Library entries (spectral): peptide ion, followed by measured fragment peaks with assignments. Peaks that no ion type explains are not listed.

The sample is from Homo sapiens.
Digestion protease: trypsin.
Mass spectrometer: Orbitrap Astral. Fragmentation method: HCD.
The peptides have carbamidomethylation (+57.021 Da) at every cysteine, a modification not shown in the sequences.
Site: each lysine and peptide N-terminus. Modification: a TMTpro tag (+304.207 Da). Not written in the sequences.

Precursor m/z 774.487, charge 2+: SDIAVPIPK
<peaks>
m/z 392.250 (10) (b1+)
m/z 451.320 (12) (y1+)
m/z 507.274 (41) (b2+)
m/z 548.371 (100) (y2+)
m/z 592.360 (3) (a3+)
m/z 620.358 (25) (b3+)
m/z 661.454 (7) (y3+)
m/z 663.401 (7) (a4+)
m/z 691.395 (58) (b4+)
m/z 758.508 (39) (y4+)
m/z 762.470 (6) (a5+)
m/z 772.456 (4) (b5-H2O+)
m/z 790.460 (36) (b5+)
m/z 857.580 (8) (y5+)
m/z 928.612 (3) (y6+)
m/z 1000.611 (7) (b7+)
</peaks>
Assignment confidence: 99%

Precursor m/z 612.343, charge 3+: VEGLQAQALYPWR
<peaks>
m/z 112.086 (5) (Imm-R-NH3)
m/z 136.075 (18) (Imm-Y)
m/z 172.108 (9) (internal QA-CO)
m/z 175.118 (19) (y1+)
m/z 200.102 (12) (internal QA)
m/z 256.145 (5) (internal PW-CO)
m/z 284.138 (8) (internal PW)
m/z 305.214 (7) (tag ion)
m/z 376.285 (8) (a1+)
m/z 404.282 (14) (b1+)
m/z 440.241 (4) (y3-H2O+)
m/z 441.224 (22) (y3-NH3+)
m/z 458.249 (27) (y3+)
m/z 533.324 (13) (b2+)
m/z 590.347 (100) (b3+)
m/z 604.285 (5) (y4-NH3+)
m/z 621.311 (35) (y4+)
m/z 675.436 (15) (a4+)
m/z 685.423 (6) (b4-H2O+)
m/z 703.428 (53) (b4+)
m/z 734.397 (30) (y5+)
m/z 805.433 (27) (y6+)
m/z 831.489 (11) (b5+)
m/z 902.529 (8) (b6+)
m/z 916.469 (7) (y7-NH3+)
m/z 933.491 (20) (y7+)
m/z 1004.529 (17) (y8+)
</peaks>
Assignment confidence: 99%

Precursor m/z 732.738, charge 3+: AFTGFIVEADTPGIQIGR
<peaks>
m/z 120.080 (62) (Imm-F)
m/z 155.081 (5) (internal PG)
m/z 158.092 (3) (y1-NH3+)
m/z 171.112 (3) (internal GI)
m/z 175.118 (11) (y1+)
m/z 185.163 (3) (internal IV-CO)
m/z 201.123 (7) (internal VE-CO)
m/z 213.160 (3) (internal IV)
m/z 215.113 (3) (y2-NH3+)
m/z 217.081 (4) (internal DT)
m/z 229.119 (12) (internal VE)
m/z 232.140 (13) (y2+)
m/z 268.165 (5) (internal PGI)
m/z 305.214 (4) (tag ion)
m/z 345.224 (5) (y3+)
m/z 370.723 (4) (y7++)
m/z 376.251 (11) (b1+)
m/z 396.223 (11) (internal PGIQ)
m/z 456.256 (3) (y4-NH3+)
m/z 473.282 (7) (y4+)
m/z 495.323 (3) (a2+)
m/z 523.321 (12) (b2+)
m/z 586.370 (3) (y5+)
m/z 624.366 (11) (b3+)
m/z 643.385 (12) (y6+)
m/z 663.381 (3) (b4-H2O+)
m/z 681.388 (61) (b4+)
m/z 723.417 (5) (y7-NH3+)
m/z 740.439 (60) (y7+)
m/z 800.460 (24) (a5+)
m/z 828.457 (100) (b5+)
m/z 841.487 (31) (y8+)
m/z 913.542 (5) (a6+)
m/z 938.499 (6) (y9-H2O+)
m/z 941.538 (33) (b6+)
m/z 956.512 (18) (y9+)
m/z 1009.540 (6) (y10-H2O+)
m/z 1027.551 (17) (y10+)
m/z 1040.601 (6) (b7+)
m/z 1138.584 (9) (y11-H2O+)
m/z 1156.597 (16) (y11+)
m/z 1255.663 (6) (y12+)
</peaks>
Assignment confidence: 99%

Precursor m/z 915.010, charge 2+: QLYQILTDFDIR
<peaks>
m/z 112.087 (4) (Imm-R-NH3)
m/z 120.080 (7) (Imm-F)
m/z 158.092 (4) (y1-NH3+)
m/z 175.118 (22) (y1+)
m/z 271.175 (6) (y2-NH3+)
m/z 288.202 (100) (y2+)
m/z 305.213 (4) (tag ion)
m/z 405.213 (9) (internal LYQ)
m/z 405.277 (7) (a1+)
m/z 433.273 (21) (b1+)
m/z 479.177 (3) (internal TDFD)
m/z 533.276 (5) (y4-NH3+)
m/z 546.356 (12) (b2+)
m/z 550.297 (22) (y4+)
m/z 709.420 (13) (b3+)
m/z 809.481 (3) (a4+)
m/z 820.451 (8) (b4-NH3+)
m/z 837.479 (14) (b4+)
m/z 879.456 (5) (y7+)
m/z 906.010 (3) (precursor-H2O++)
m/z 950.558 (9) (b5+)
m/z 992.543 (4) (y8+)
m/z 1103.571 (3) (y9-NH3+)
m/z 1120.596 (5) (y9+)
m/z 1283.663 (7) (y10+)
m/z 1396.751 (7) (y11+)
</peaks>
Assignment confidence: 99%

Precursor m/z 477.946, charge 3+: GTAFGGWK
<peaks>
m/z 120.081 (66) (Imm-F)
m/z 159.091 (100) (Imm-W)
m/z 216.112 (5) (internal GW-CO)
m/z 244.107 (6) (internal GW)
m/z 310.690 (23) (y2-NH3++)
m/z 435.286 (6) (a2+)
m/z 451.319 (64) (y1+)
m/z 463.281 (19) (b2+)
m/z 506.324 (18) (a3+)
m/z 534.320 (77) (b3+)
m/z 637.403 (11) (y2+)
m/z 653.395 (8) (a4+)
m/z 681.391 (14) (b4+)
m/z 694.418 (11) (y3+)
m/z 738.409 (20) (b5+)
m/z 751.441 (3) (y4+)
m/z 767.437 (12) (a6+)
m/z 795.431 (19) (b6+)
</peaks>
Assignment confidence: 99%